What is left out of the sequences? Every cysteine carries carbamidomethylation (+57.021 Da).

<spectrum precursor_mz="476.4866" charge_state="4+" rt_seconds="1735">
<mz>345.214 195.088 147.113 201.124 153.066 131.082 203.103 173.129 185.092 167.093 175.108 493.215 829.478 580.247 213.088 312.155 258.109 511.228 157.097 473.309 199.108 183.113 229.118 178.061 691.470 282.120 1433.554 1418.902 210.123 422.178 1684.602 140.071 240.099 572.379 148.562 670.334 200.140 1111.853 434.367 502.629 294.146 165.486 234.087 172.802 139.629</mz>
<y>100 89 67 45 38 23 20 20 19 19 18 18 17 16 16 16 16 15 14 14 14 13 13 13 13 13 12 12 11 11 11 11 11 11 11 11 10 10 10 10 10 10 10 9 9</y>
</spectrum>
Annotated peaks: y1 +K at 147.11, y3 +PT at 345.21, y4 +K at 473.31, y5 +V at 572.38, y7 +EQ at 829.48, b2 +GH at 195.09, b3 +S at 282.12, b6 +ASA at 511.23, b5-H2O at 422.18, b6-H2O at 493.22, b7-H2O at 580.25, a2 at 167.09, internal-TV-CO at 173.13, internal-TV-H2O at 183.11, internal-PT at 199.11, internal-TV at 201.12, internal-VE at 229.12, internal-EQ-H2O at 240.10, internal-EQ at 258.11
Peptide call: GHSASASM[Oxidation]ETVEQVKPTK, probability 90%
PTMs: oxidation on M8
Chemical formula: C78H131N23O30S
Bonds covered: 8 of 17
Precursor neutral mass: 1901.917 Da
Order not fixed by the main ion series: G1-H2, A4-A6, S7-V11, E12-Q13, P16-T17

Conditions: Digested with trypsin. MS used: Q Exactive.